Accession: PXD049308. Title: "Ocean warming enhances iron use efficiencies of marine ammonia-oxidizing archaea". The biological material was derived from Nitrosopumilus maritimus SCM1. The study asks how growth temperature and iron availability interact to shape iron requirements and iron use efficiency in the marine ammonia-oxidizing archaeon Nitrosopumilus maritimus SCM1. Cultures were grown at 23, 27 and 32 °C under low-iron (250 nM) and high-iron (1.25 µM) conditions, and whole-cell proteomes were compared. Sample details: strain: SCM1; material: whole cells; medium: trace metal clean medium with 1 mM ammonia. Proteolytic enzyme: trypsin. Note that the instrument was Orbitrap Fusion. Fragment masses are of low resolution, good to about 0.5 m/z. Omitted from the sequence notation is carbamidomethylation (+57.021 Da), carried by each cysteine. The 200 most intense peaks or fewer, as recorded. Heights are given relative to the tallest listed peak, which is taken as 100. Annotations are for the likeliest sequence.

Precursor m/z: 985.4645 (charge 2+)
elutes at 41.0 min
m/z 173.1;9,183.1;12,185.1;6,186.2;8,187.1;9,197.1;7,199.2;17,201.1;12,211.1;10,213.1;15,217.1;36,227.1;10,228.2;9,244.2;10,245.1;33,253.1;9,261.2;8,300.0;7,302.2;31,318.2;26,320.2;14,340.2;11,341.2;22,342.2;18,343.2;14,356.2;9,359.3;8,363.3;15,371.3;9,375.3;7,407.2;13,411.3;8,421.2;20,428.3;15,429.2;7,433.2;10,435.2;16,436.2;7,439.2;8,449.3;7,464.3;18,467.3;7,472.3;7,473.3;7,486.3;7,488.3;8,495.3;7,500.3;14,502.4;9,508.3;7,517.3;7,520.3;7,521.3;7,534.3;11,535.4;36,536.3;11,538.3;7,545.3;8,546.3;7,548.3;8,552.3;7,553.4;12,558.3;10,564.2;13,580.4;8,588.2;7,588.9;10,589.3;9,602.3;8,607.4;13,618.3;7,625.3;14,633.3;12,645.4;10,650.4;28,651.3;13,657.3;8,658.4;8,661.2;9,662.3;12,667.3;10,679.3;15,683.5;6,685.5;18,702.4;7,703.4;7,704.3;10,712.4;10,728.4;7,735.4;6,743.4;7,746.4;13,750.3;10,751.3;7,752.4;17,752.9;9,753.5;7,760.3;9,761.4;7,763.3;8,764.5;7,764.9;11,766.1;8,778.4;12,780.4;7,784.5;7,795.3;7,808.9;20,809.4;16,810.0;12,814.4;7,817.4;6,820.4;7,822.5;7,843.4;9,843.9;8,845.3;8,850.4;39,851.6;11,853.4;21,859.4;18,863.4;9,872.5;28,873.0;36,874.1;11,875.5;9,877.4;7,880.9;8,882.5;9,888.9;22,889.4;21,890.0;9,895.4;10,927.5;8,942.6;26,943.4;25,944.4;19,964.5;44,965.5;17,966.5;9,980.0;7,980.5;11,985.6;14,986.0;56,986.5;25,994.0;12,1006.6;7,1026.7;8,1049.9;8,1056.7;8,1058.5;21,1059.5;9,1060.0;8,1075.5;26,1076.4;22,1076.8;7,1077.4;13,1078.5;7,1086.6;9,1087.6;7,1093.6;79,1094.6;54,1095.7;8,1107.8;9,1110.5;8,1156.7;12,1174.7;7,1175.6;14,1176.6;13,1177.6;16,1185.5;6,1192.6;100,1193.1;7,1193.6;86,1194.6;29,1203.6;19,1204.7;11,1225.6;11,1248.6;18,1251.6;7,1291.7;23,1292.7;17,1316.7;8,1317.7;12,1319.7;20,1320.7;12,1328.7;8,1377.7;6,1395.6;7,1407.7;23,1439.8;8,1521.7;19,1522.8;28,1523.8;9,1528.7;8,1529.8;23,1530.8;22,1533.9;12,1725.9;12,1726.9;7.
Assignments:
363.3: y3
464.3: y4
535.4: y5
650.4: y6
763.3: y7
850.4: y8
964.5: y9
1093.6: y10
1192.6: y11
1291.7: y12
1521.7: y14
1725.9: y16
245.1: b2
302.2: b3
449.3: b4
564.2: b5
679.3: b6
778.4: b7
877.4: b8
1006.6: b9
517.3: y5-H2O
633.3: y6-NH3
746.4: y7-NH3
1075.5: y10-H2O
1175.6: y11-NH3
227.1: b2-H2O
760.3: b7-H2O
859.4: b8-H2O
217.1: a2
421.2: a4
851.6: y8 isotope
965.5: y9 isotope
1076.4: y10-H2O isotope
1094.6: y10 isotope
1176.6: y11-NH3 isotope
1292.7: y12 isotope
1726.9: y16 isotope
Ranking:
  MLGFDDVVENSIDATSTR (99%)
Calculated mass: 1968.9099 Da | Error: +2.3 ppm | Intensity explained: 31% | Cleavages seen: 14 of 17 | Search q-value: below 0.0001 | Protein: Argininosuccinate lyase (argH, A9A331) | Organism: Nitrosopumilus maritimus | Order taken from the database: M1-L2, S16-R18